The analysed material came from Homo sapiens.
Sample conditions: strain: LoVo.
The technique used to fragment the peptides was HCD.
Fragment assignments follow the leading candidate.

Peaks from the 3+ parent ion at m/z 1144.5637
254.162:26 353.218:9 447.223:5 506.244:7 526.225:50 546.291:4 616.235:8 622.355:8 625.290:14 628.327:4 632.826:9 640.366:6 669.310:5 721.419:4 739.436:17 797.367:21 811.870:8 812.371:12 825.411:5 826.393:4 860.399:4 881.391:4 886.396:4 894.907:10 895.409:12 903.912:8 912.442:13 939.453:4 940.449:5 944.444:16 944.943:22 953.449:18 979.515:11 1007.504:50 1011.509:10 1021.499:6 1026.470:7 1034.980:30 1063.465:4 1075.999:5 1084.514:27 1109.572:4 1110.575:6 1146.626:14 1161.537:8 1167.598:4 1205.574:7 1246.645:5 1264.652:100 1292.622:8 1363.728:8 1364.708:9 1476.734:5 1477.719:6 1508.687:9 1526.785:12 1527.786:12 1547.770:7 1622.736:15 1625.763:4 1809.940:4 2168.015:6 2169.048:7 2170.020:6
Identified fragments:
mz,ion
254.162,b2
353.218,int(VPGV)
447.223,int(PSVY)
506.244,b4
526.225,y5
546.291,int(PSVYV)
616.235,int(PGMSEN)
625.290,y6
632.826,y13++
669.310,b5
797.367,b6
811.870,b14++
812.371,b14++ 13C
825.411,y8
860.399,b15++
894.907,b16-H2O++
895.409,b16-NH3++
903.912,b16++
912.442,y9
944.444,b17-H2O++
944.943,b17-NH3++
953.449,b17++
979.515,a8
1007.504,b8
1011.509,y10
1026.470,b18-NH3++
1034.980,b18++
1075.999,b19-NH3++
1084.514,b19++
1110.575,y11
1167.598,y12
1246.645,y13-H2O
1264.652,y13
1292.622,b11
1363.728,y14
1508.687,b13
1526.785,y15
1527.786,y15 13C
1622.736,b14
1809.940,y18
2168.015,b19
Top candidate: RPHDYQPLPGMSENPSVYVPGVVSTVVPDSAH
Est. probability: 0.99
Mods: none; Molecular formula: C152H231N41O48S; Error: +2.2 ppm; Intensity explained: 81%; Cleavages seen: 20 of 31; Protein: Splicing factor U2AF 65 kDa subunit (U2AF2, P26368); Position in protein: 228-259